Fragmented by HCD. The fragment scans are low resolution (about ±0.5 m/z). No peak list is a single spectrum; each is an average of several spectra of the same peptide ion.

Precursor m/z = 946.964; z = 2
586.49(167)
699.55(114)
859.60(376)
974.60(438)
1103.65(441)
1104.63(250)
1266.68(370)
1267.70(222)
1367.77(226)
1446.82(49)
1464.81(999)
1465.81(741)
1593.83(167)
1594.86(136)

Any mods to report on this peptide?
Yes. On the peptide: carbamidomethylation on C9.

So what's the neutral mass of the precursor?
Subtract 1.00728 from the m/z and multiply the result by 2: 1891.913 Da.

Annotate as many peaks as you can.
{"y5": 586.49, "y6": 699.55, "y7": 859.60, "y8": 974.60, "y9": 1103.65, "y10": 1266.68, "y11": 1367.77, "y12": 1464.81, "y13": 1593.83, "y12-H2O": 1446.82, "y9 isotope": 1104.63, "y10 isotope": 1267.70, "y12 isotope": 1465.81, "y13 isotope": 1594.86}

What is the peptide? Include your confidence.
LWEPTYEDC[+57.0215]LNLIAR (confidence 0.99)

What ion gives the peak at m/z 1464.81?
What appears at m/z 1464.81 is y12, namely the last 12 residues (PTYEDCLNLIAR), charge 1+.